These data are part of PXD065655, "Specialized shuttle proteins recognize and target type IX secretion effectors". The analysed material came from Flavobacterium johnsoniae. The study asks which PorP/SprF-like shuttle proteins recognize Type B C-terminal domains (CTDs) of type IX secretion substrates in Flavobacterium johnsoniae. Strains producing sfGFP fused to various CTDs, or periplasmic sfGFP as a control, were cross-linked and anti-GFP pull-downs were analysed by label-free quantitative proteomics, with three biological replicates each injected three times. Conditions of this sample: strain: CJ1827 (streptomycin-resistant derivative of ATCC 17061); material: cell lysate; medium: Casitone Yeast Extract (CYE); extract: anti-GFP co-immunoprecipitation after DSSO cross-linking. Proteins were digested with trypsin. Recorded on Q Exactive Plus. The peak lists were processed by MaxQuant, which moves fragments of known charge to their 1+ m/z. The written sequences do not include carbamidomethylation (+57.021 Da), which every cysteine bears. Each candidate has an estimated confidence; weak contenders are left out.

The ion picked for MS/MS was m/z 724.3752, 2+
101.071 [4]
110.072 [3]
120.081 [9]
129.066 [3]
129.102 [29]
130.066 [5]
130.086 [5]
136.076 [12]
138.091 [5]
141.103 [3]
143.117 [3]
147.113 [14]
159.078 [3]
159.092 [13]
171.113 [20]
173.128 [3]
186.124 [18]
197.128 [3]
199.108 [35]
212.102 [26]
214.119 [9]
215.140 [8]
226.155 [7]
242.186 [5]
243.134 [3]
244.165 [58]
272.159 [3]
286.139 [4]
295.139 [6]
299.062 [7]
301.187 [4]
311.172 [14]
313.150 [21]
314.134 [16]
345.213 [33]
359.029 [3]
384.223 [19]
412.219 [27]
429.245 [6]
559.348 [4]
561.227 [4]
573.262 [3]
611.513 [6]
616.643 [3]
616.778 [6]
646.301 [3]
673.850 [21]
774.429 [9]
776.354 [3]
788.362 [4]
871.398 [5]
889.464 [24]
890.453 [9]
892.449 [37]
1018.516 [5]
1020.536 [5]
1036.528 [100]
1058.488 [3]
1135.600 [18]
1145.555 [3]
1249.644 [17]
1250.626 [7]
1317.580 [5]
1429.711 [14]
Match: TPNVFDNTTITPK
Posterior probability: 0.99
Molecular formula: C64H102N16O22; Calculated mass: 1446.7355 Da; Error: +0.3 ppm; Cleavages seen: 11 of 12; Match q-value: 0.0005; Source protein: Secreted protein (SAMN05444388_105122, A0A1M7BS71); Residues: 59-71
Fragment annotation: 120.081: imm(F); 129.102: y1-H2O; 130.086: y1-NH3; 147.113: y1; 171.113: a2; 186.124: NV-CO internal; 197.128: TI-H2O internal; 199.108: b2; 212.102: PN internal; 214.119: NV internal; 215.140: TI internal; 226.155: y2-H2O; 244.165: y2; 295.139: b3-H2O; 311.172: PNV internal; 313.150: b3; 345.213: y3; 384.223: a4; 412.219: b4; 559.348: y5; 673.850: y12^2+; 774.429: y7; 788.362: b7; 871.398: b8-H2O; 889.464: y8; 1018.516: y9-H2O; 1036.528: y9; 1135.600: y10; 1249.644: y11